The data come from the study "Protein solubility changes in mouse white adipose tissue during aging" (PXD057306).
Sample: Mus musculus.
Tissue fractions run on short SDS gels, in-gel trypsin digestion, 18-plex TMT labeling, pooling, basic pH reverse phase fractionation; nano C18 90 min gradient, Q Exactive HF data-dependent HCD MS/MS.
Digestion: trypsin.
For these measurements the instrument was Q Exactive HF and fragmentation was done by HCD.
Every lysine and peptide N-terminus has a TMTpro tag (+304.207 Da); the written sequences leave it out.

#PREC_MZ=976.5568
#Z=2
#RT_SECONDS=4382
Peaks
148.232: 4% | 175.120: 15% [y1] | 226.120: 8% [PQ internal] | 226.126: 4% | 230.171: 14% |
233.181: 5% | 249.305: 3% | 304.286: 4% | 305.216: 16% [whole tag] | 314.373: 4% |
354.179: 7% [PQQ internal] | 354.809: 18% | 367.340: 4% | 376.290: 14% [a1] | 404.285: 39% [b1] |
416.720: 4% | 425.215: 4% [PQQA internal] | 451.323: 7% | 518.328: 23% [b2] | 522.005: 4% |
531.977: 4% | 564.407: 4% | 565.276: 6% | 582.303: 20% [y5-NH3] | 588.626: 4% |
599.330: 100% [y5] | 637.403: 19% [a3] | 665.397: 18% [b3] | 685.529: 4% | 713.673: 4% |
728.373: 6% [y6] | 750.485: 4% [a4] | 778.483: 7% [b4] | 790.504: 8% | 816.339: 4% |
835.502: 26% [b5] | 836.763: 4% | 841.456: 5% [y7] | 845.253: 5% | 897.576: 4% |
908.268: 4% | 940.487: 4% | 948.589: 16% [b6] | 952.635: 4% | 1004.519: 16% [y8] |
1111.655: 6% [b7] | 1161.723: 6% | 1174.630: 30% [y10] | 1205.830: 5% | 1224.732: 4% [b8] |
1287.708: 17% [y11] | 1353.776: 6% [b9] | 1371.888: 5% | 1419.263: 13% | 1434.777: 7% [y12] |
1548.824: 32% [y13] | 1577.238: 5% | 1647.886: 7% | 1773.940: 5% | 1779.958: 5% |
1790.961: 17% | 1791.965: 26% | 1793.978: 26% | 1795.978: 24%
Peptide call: VNFLGLYLEPQQAR - 99%
PTMs: only the fixed ones
Calculated monoisotopic mass: 1951.0852 Da
Intensity explained: 63%
Cleavages seen: 10 of 13
Protein's organism: Mus musculus
Neutral mass: 1951.099 Da